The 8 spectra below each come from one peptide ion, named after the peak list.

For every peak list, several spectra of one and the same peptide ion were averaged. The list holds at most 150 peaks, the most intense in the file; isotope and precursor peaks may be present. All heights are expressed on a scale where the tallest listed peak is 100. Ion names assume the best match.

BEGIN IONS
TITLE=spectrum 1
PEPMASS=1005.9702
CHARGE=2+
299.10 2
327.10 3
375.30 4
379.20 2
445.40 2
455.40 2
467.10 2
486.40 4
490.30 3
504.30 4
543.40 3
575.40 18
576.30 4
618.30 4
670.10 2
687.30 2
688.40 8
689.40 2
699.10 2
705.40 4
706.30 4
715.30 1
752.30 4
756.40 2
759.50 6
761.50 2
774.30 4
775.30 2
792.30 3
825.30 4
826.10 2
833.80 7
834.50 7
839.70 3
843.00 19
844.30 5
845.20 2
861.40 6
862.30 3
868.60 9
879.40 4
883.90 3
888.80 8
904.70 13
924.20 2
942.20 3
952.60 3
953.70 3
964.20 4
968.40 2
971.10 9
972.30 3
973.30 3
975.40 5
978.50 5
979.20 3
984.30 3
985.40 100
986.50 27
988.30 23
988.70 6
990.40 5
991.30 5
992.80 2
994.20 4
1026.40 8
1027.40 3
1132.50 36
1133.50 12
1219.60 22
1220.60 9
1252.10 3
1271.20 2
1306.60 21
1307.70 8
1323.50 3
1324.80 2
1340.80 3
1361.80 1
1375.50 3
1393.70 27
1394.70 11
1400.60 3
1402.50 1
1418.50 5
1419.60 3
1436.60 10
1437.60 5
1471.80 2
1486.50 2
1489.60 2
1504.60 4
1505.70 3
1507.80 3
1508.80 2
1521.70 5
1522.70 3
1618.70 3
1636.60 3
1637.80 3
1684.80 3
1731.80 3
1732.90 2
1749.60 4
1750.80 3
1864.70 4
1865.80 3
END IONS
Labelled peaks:
985.40,y9
1132.50,y10
986.50,y9 iso1
1393.70,y13
1219.60,y11
1306.60,y12
843.00,y15++
575.40,y5
1133.50,y10 iso1
1394.70,y13 iso1
1436.60,b12
1220.60,y11 iso1
1307.70,y12 iso1
688.40,y6
1026.40,b8
861.40,b7-H2O
759.50,y7
1437.60,b12 iso1
1521.70,y14
705.40,b5
375.30,y3
1504.60,y14-NH3
879.40,b7
504.30,y4
576.30,y5 iso1
774.30,b6-H2O
618.30,b4
1636.60,b14
1027.40,b8 iso1
1505.70,y14-NH3 iso1
1507.80,b13
792.30,b6
1731.80,b15-H2O
1684.80,y15
1323.50,b11
1522.70,y14 iso1
490.30,b3
327.10,b2
1618.70,b14-H2O
299.10,a2
687.30,b5-H2O
1489.60,b13-H2O
761.50,y14++
968.40,y9-NH3
1508.80,b13 iso1
689.40,y6 iso1
Ranking:
* YYYQSSSFPEAIAEIDK - almost certain
Chemical formula: C93H131N19O31 | Calculated mass: 2009.9258 Da | Protein match: 5'-AMP-activated protein kinase subunit gamma (cbs2, Q10343) | Organism: Schizosaccharomyces pombe

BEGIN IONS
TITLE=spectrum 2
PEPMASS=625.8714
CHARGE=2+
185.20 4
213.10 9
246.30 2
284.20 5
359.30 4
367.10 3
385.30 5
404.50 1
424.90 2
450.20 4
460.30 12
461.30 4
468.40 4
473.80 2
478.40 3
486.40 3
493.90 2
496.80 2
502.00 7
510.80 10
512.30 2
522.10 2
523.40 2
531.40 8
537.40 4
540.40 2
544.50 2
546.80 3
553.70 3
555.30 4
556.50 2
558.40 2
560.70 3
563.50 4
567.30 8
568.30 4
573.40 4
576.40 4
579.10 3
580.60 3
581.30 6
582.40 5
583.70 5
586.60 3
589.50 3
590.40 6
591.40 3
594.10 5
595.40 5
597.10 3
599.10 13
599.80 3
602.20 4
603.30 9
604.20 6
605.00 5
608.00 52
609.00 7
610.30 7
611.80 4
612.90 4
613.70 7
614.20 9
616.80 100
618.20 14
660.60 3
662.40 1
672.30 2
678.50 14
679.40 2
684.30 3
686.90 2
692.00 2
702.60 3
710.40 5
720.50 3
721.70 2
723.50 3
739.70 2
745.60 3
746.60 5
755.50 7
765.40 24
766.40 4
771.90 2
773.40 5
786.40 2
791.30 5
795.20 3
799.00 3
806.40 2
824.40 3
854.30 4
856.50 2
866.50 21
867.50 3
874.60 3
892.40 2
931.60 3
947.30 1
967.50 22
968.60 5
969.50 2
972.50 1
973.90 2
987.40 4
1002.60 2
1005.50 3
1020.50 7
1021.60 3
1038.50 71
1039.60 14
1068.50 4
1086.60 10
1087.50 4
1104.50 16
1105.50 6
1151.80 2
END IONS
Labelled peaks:
616.80,p-H2O++
1038.50,y10
765.40,y7
967.50,y9
866.50,y8
1104.50,b11
1039.60,y10 iso1
678.50,y6
460.30,y4
510.80,y10-H2O++
1086.60,b11-H2O
213.10,b2
531.40,y5
1020.50,y10-H2O
1105.50,b11 iso1
773.40,b8-H2O
791.30,b8
968.60,y9 iso1
284.20,b3
385.30,b4
766.40,y7 iso1
555.30,b6-H2O
359.30,y3
1087.50,b11-H2O iso1
185.20,a2
461.30,y4 iso1
867.50,y8 iso1
1005.50,b10
367.10,b4-H2O
679.40,y6 iso1
892.40,b9
Ranking:
* VLATTSFATLVK - almost certain
Chemical formula: C58H99N13O17 | Calculated mass: 1249.7282 Da | Protein match: TATA-binding protein-associated factor mot1 (mot1, O43065) | Organism: Schizosaccharomyces pombe

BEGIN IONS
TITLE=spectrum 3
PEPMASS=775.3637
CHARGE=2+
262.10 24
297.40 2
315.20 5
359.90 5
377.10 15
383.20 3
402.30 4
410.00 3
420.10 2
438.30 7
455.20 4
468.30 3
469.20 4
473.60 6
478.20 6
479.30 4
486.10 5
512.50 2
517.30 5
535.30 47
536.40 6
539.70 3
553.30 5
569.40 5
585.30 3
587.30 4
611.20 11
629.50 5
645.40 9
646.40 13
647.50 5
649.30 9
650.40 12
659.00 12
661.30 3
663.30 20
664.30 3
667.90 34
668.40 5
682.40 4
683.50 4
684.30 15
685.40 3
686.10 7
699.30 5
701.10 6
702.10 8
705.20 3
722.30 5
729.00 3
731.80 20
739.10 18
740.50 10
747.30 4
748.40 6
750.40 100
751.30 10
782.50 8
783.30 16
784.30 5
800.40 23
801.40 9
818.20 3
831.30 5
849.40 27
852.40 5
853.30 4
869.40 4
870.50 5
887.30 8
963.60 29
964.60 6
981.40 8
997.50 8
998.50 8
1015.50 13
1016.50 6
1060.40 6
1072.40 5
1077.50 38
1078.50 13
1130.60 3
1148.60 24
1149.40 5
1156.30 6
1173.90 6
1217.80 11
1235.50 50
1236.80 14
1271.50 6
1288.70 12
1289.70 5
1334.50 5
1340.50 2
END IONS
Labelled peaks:
750.40,y7
1235.50,y12
535.30,y5
1077.50,y10
667.90,y13++
963.60,y9
849.40,y8
262.10,y2
1148.60,y11
800.40,b8
663.30,y6
783.30,b8-NH3
377.10,y3
684.30,b7-NH3
646.40,y6-NH3
1015.50,b10
1078.50,y10 iso1
1288.70,b13
659.00,y13-H2O++
751.30,y7 iso1
645.40,y6-H2O
801.40,b8 iso1
997.50,b10-H2O
782.50,b8-H2O
887.30,b9
964.60,y9 iso1
536.40,y5 iso1
1016.50,b10 iso1
478.20,y4
1271.50,b13-NH3
1060.40,y10-NH3
784.30,b8-NH3 iso1
1072.40,b11
870.50,b9-NH3
647.50,y6-NH3 iso1
1149.40,y11 iso1
1289.70,b13 iso1
517.30,y5-H2O
569.40,b6-H2O
1334.50,y13
315.20,b3
455.20,b5-H2O
402.30,b4
869.40,b9-H2O
587.30,b6
685.40,b7-NH3 iso1
1130.60,y11-H2O
664.30,y6 iso1
Ranking:
* TNVSANNVSQGTDSR - almost certain
Chemical formula: C59H100N22O27 | Calculated mass: 1548.7128 Da | Protein match: 5'-3' exoribonuclease 1 (exo2, P40383) | Organism: Schizosaccharomyces pombe

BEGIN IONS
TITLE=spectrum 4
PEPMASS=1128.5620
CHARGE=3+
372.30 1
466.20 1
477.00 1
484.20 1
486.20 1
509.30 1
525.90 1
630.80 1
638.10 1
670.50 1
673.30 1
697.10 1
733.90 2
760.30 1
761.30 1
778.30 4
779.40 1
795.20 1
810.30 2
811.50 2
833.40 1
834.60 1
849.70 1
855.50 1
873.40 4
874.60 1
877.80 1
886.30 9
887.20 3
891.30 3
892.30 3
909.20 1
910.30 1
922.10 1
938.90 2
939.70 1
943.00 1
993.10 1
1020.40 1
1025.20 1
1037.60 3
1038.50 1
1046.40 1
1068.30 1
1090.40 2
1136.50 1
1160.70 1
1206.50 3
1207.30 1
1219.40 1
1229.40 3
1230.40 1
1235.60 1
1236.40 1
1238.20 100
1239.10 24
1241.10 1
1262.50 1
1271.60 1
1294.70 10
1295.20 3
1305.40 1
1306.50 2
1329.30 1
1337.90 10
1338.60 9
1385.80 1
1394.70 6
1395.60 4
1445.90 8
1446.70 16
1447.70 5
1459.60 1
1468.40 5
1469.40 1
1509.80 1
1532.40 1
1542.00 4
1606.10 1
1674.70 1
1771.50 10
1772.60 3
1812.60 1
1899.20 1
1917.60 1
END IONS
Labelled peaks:
1238.20,y22++
1337.90,b25-H2O++ or y24++
1294.70,y23++
1338.60,y11
1394.70,y25++
1468.40,y26++
778.30,b7-H2O
1542.00,y27++
891.30,b8-H2O
1206.50,b11
1207.30,b11 iso1
779.40,b7-H2O iso1
Ranking:
* STIFFLSIPSLEATPITVKPESEM[Oxidation]GDWESR - highly likely
Chemical formula: C152H235N35O50S | Calculated mass: 3382.6643 Da | Protein match: Oxysterol-binding protein homolog C354.07c (SPBC354.07c, O43021) | Organism: Schizosaccharomyces pombe

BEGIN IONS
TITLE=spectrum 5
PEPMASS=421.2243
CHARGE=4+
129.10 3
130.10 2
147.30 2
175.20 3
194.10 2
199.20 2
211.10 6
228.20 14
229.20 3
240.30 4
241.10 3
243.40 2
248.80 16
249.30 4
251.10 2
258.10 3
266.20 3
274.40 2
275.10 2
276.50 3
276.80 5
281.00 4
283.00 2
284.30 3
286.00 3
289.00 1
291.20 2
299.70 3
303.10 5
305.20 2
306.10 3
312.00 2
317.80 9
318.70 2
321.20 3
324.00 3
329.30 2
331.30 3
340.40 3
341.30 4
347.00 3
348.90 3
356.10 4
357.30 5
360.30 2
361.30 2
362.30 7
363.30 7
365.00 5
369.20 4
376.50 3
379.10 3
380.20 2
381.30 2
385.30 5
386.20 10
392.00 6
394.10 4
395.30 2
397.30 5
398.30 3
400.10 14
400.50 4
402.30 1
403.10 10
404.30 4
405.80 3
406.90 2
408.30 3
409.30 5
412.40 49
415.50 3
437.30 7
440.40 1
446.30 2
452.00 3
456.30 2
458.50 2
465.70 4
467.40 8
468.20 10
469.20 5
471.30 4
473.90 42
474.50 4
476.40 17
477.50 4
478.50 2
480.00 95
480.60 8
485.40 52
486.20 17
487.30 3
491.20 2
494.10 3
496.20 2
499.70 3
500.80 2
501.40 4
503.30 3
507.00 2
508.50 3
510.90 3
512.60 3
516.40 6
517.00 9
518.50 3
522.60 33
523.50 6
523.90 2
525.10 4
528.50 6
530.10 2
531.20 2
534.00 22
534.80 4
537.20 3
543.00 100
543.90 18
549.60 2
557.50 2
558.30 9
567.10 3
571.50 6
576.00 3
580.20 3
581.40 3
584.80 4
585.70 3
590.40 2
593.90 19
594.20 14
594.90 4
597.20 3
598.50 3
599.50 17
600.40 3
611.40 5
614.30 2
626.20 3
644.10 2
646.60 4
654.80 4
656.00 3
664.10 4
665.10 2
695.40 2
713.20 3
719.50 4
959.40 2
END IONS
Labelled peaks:
543.00,y9++
485.40,y8++ or b4
534.00,y9-H2O++
593.90,b10++
476.40,y8-H2O++
599.50,y10++
248.80,y4++
400.10,y10+++
228.20,b2
468.20,b4-NH3
397.30,y3
611.40,y5
356.10,b3
Ranking:
* VQQELDETKDVLHK - almost certain
Chemical formula: C72H120N20O26 | Calculated mass: 1680.8683 Da | Protein match: Synaptobrevin homolog ykt6 (ykt6, O60073) | Organism: Schizosaccharomyces pombe

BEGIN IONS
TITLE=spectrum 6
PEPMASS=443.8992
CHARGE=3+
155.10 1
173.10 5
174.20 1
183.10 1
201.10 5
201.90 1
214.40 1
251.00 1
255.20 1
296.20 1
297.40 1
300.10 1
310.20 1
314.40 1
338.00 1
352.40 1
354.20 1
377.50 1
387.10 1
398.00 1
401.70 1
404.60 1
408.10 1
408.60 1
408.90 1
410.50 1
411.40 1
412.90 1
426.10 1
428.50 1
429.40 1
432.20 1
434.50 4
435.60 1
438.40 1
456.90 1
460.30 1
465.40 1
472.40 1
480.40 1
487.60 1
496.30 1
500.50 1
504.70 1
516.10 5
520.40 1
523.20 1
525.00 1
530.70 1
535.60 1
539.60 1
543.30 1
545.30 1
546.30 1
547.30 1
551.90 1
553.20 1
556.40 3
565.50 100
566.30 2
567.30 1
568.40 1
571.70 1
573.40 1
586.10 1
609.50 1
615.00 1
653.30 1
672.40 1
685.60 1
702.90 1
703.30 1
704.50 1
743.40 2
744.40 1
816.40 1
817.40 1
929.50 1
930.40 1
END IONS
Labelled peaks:
565.50,y10++
173.10,a2
201.10,b2
516.10,y9++
556.40,y10-H2O++
Ranking:
* TVVTILC[Carbamidomethyl]DSGHK - highly likely
Chemical formula: C56H96N16O19S | Calculated mass: 1328.6758 Da | Protein match: Cysteine synthase 1 (cys11, O59701) | Organism: Schizosaccharomyces pombe

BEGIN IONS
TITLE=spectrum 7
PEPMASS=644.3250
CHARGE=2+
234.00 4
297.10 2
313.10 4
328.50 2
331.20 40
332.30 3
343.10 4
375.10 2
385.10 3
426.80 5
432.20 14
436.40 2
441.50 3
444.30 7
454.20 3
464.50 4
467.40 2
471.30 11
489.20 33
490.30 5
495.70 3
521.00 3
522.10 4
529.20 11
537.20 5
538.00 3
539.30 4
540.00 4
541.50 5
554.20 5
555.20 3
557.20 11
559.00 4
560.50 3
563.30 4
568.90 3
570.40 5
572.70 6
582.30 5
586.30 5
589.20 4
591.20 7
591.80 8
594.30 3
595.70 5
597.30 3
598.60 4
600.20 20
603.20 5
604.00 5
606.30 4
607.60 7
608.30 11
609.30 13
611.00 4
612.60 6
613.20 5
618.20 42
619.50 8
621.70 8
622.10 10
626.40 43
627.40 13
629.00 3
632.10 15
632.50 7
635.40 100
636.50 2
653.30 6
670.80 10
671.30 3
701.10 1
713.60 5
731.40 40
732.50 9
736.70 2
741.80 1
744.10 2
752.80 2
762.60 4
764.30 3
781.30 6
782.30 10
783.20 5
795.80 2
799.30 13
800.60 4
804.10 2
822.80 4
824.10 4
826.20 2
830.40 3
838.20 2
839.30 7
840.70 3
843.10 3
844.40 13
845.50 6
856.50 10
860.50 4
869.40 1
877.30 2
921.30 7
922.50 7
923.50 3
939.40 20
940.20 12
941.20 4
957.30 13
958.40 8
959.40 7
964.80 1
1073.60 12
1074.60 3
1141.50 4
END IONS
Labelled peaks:
635.40,p-H2O++
618.20,y6
731.40,y7
331.20,y3
489.20,y5
939.40,b9-H2O
600.20,y6-H2O
432.20,y4
957.30,b9
844.40,y8
799.30,b7
1073.60,y10
471.30,y5-H2O or y9-H2O++
529.20,a5
557.20,b5
782.30,b7-NH3
856.50,b8
732.50,y7 iso1
958.40,b9 iso1
839.30,b8-NH3
845.50,y8 iso1
653.30,b6-NH3
781.30,b7-H2O
783.20,b7-NH3 iso1
490.30,y5 iso1
313.10,y3-H2O
234.00,y2
539.30,b5-H2O
1141.50,b11
1074.60,y10 iso1
Ranking:
* VDNDLLEGTPSK - almost certain
Chemical formula: C54H90N14O22 | Calculated mass: 1286.6354 Da | Protein match: Protein pim1 (pim1, P28745) | Organism: Schizosaccharomyces pombe

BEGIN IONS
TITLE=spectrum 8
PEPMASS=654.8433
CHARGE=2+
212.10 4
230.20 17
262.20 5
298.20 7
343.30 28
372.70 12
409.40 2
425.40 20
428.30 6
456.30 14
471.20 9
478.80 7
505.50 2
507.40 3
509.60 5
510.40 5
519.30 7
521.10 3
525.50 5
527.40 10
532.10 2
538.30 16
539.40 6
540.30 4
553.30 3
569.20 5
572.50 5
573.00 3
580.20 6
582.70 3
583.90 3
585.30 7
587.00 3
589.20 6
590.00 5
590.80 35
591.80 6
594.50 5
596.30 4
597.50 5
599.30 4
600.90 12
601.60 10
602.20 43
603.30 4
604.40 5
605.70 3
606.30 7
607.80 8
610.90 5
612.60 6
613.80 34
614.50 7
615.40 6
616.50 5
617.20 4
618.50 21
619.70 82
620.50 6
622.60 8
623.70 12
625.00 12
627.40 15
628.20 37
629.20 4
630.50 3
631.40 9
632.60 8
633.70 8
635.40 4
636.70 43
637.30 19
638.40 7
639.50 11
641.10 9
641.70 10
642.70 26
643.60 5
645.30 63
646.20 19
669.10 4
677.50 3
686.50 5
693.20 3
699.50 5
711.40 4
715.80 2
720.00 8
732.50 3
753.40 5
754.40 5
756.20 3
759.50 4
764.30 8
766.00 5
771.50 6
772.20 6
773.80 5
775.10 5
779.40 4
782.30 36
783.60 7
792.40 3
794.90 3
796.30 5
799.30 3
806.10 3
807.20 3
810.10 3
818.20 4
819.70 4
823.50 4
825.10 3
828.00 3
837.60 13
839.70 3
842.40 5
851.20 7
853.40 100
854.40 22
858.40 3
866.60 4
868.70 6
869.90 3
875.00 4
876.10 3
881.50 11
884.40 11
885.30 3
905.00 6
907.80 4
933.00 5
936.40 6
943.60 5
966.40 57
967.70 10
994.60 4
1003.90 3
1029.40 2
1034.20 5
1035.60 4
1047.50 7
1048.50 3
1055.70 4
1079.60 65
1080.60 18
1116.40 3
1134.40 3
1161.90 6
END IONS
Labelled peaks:
853.40,y7
1079.60,y9
966.40,y8
782.30,y6
343.30,b3
854.40,y7 iso1
425.40,y3
1080.60,y9 iso1
230.20,b2
538.30,y4
456.30,b4
884.40,b8
639.50,b6-NH3
527.40,b5
764.30,y6-H2O
1047.50,b9
771.50,b7
539.40,y4 iso1
428.30,a4
753.40,b7-H2O
262.20,y2
212.10,b2-H2O
1048.50,b9 iso1
885.30,b8 iso1
Ranking:
* TQLIAEDIYSR - almost certain
Chemical formula: C57H93N15O20 | Calculated mass: 1307.6721 Da | Protein match: Uncharacterized protein C216.01c (SPBC216.01c, Q9Y7J8) | Organism: Schizosaccharomyces pombe

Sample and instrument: The specimen is from Schizosaccharomyces pombe. Precursors were fragmented using CID. Expect fragment mass errors of up to 0.5 m/z.